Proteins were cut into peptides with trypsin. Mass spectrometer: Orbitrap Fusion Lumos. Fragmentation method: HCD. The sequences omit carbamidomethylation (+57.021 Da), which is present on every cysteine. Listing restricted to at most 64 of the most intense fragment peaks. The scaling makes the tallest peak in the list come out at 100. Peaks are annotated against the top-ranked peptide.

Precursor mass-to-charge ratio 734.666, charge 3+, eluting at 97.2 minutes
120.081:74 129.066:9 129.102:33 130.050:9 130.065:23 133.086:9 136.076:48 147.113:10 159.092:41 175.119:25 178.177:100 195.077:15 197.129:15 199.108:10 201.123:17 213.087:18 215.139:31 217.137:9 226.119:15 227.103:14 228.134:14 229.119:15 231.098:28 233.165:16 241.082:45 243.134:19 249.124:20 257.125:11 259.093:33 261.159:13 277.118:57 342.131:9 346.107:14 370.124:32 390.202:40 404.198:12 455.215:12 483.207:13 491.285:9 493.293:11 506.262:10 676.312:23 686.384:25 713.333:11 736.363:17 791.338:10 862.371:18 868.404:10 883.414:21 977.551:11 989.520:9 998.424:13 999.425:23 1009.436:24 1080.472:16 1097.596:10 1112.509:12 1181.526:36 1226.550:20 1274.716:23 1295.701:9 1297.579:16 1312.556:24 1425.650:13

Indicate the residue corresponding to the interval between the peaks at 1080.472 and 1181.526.
The step is 101.054; threonine (T) has residue mass 101.048 and matches it.

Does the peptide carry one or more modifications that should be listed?
No reportable modification.

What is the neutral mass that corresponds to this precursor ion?
Take the m/z, subtract 1.00728, multiply what remains by 3, and you get 2200.976 Da.

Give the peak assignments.
y5 at 676.312; y6 +D at 791.338; y7 +A at 862.371; y8 +F at 1009.436; y9 +A at 1080.472; y10 +T at 1181.526; y11 +M at 1312.556; y12 +L at 1425.650; y12 2+ at 713.333; b2 +EE at 259.093; b2-H2O at 241.082; b3-H2O at 370.124; b4-H2O at 483.207; a2 at 231.098; int EIF at 390.202; Imm-F at 120.081; Imm-Y at 136.076

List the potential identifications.
EEEIFELMTAFADHNKDY
Match probability: 99%

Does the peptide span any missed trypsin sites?
Number missed: 1, directly after K16.

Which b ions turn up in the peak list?
b2.

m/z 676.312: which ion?
That's y5 at m/z 676.312, in other words the last 5 residues (HNKDY), charge 1+.

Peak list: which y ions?
y5, y6, y7, y8, y9, y10, y11 and y12.